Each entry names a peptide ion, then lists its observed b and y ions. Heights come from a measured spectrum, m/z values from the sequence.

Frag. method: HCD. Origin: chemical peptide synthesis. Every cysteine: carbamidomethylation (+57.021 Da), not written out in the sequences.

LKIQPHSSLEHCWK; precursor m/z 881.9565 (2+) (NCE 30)
147.113 105 (y(1))
242.186 205 (b(2))
333.192 122 (y(2))
355.270 126 (b(3))
483.329 107 (b(4))
493.223 156 (y(3))
592.269 59 (y(9)^2+)
630.282 181 (y(4))
640.796 234 (y(10)^2+)
704.825 55 (y(11)^2+)
715.864 81 (b(12)^2+)
759.324 52 (y(5))
761.367 169 (y(12)^2+)
808.904 104 (b(13)^2+)
825.414 196 (y(13)^2+)
959.440 105 (y(7))
1046.472 181 (y(8))
1133.631 78 (b(10))
1183.531 88 (y(9))
1270.690 112 (b(11))
1280.584 999 (y(10))
1521.727 49 (y(12))

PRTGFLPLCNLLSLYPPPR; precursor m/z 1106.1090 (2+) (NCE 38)
175.119 269 (y(1))
254.161 256 (b(2))
369.224 280 (y(3))
466.277 990 (y(4))
629.341 252 (y(5))
635.342 304 (b(11)^2+)
672.383 389 (b(6))
829.457 218 (y(7))
1057.583 176 (y(18)^2+)
1169.668 187 (y(10))
1539.835 999 (y(13))
1745.941 368 (b(15))

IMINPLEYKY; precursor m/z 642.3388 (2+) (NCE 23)
182.081 86 (y(1))
245.132 724 (b(2))
310.176 98 (y(2))
358.216 158 (b(3))
406.713 56 (y(6)^2+)
463.735 21 (y(7)^2+)
472.259 199 (b(4))
473.239 142 (y(3))
520.277 146 (y(8)^2+)
551.802 32 (b(9)^2+)
569.312 22 (b(5))
585.797 75 (y(9)^2+)
602.282 64 (y(4))
682.396 26 (b(6))
715.366 26 (y(5))
811.438 78 (b(7))
812.419 645 (y(6))
926.462 601 (y(7))
974.502 81 (b(8))
1039.546 999 (y(8))
1102.597 44 (b(9))
1170.586 213 (y(9))

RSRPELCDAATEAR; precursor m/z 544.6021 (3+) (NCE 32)
175.119 212 (y(1))
200.624 66 (b(3)^2+)
246.156 779 (y(2))
313.672 103 (b(5)^2+)
370.214 24 (b(6)^2+)
375.199 30 (y(3))
400.242 21 (b(3))
447.193 12 (y(8)^2+)
450.229 29 (b(7)^2+)
476.246 105 (y(4))
507.743 648 (b(8)^2+)
543.261 89 (b(9)^2+)
547.283 142 (y(5))
578.780 128 (b(10)^2+)
616.782 15 (y(11)^2+)
618.321 318 (y(6))
629.304 161 (b(11)^2+)
693.825 999 (b(12)^2+)
694.833 111 (y(12)^2+)
729.344 132 (b(13)^2+)
733.348 126 (y(7))
738.349 133 (y(13)^2+)
893.378 79 (y(8))
1006.462 40 (y(9))
1232.558 34 (y(11))

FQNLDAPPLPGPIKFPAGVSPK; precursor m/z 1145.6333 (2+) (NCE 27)
147.113 22 (y(1))
244.166 89 (y(2))
276.134 36 (b(2))
331.198 73 (y(3))
390.177 62 (b(3))
487.287 31 (y(5))
618.288 52 (b(5))
647.880 48 (y(13)^2+)
655.377 121 (y(7))
689.325 112 (b(6))
786.378 19 (b(7))
801.474 999 (y(16)^2+)
802.446 41 (y(8))
836.993 416 (y(17)^2+)
894.506 39 (y(18)^2+)
930.541 35 (y(9))
951.048 36 (y(19)^2+)
996.515 98 (b(9))
1008.070 56 (y(20)^2+)
1024.054 47 (b(20)^2+)
1140.678 24 (y(11))
1197.699 28 (y(12))
1294.752 333 (y(13))
1407.836 19 (y(14))
1504.889 120 (y(15))
1601.941 430 (y(16))
1635.889 29 (b(15))
1672.979 66 (y(17))
1788.005 34 (y(18))
1960.069 27 (b(19))

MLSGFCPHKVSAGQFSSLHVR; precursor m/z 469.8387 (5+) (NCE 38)
175.119 505 (y(1))
206.127 233 (y(3)^2+)
245.132 154 (b(2))
262.669 57 (y(4)^2+)
274.187 327 (y(2))
306.185 98 (y(5)^2+)
349.701 172 (y(6)^2+)
411.246 670 (y(3))
423.235 109 (y(7)^2+)
515.775 39 (y(9)^2+)
518.283 27 (y(14)^3+)
524.330 287 (y(4))
551.294 35 (y(10)^2+)
611.362 631 (y(5))
698.394 999 (y(6))
708.391 105 (y(13)^2+)
776.921 30 (y(14)^2+)
825.447 37 (y(15)^2+)
845.463 533 (y(7))
905.462 28 (y(16)^2+)
973.521 42 (y(8))
1030.543 100 (y(9))
1101.580 45 (y(10))
1188.612 105 (y(11))
1287.680 62 (y(12))
1415.775 31 (y(13))

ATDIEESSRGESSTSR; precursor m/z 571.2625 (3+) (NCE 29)
173.092 100 (b(2))
175.119 10 (y(1))
262.151 2 (y(2))
288.119 104 (b(3))
363.199 3 (y(3))
401.203 19 (b(4))
440.218 14 (y(8)^2+)
450.231 6 (y(4))
483.734 21 (y(9)^2+)
527.250 119 (y(10)^2+)
530.246 9 (b(5))
537.263 32 (y(5))
591.771 280 (y(11)^2+)
656.292 811 (y(12)^2+)
666.305 3 (y(6))
712.834 372 (y(13)^2+)
723.327 21 (y(7))
770.348 999 (y(14)^2+)
820.872 89 (y(15)^2+)

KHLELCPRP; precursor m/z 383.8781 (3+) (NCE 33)
116.071 826 (y(1))
266.161 101 (b(2))
272.172 342 (y(2))
369.224 999 (y(3))
379.245 77 (b(3))
391.205 132 (b(6)^2+)
508.288 142 (b(4))
529.255 239 (y(4))
621.372 60 (b(5))
642.339 86 (y(5))

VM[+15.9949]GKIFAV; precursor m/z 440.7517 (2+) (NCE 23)
118.086 381 (y(1))
189.123 284 (y(2))
247.111 275 (b(2))
304.133 21 (b(3))
336.192 25 (y(3))
346.694 53 (b(6)^2+)
382.212 424 (b(7)^2+)
391.217 315 (y(7)^2+)
432.228 69 (b(4))
449.276 14 (y(4))
545.312 85 (b(5))
577.371 27 (y(5))
634.392 999 (y(6))
692.380 276 (b(6))
763.417 480 (b(7))
781.428 620 (y(7))

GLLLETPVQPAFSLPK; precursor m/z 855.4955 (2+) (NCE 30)
147.113 31 (y(1))
171.113 99 (b(2))
244.166 204 (y(2))
284.197 627 (b(3))
357.250 56 (y(3))
397.281 112 (b(4))
444.282 74 (y(4))
526.324 43 (b(5))
542.313 107 (y(10)^2+)
591.350 34 (y(5))
592.837 121 (y(11)^2+)
627.371 112 (b(6))
759.440 326 (y(7))
887.499 56 (y(8))
986.567 43 (y(9))
1083.620 999 (y(10))
1184.667 421 (y(11))
1313.710 273 (y(12))
1426.794 74 (y(13))
1466.825 28 (b(14))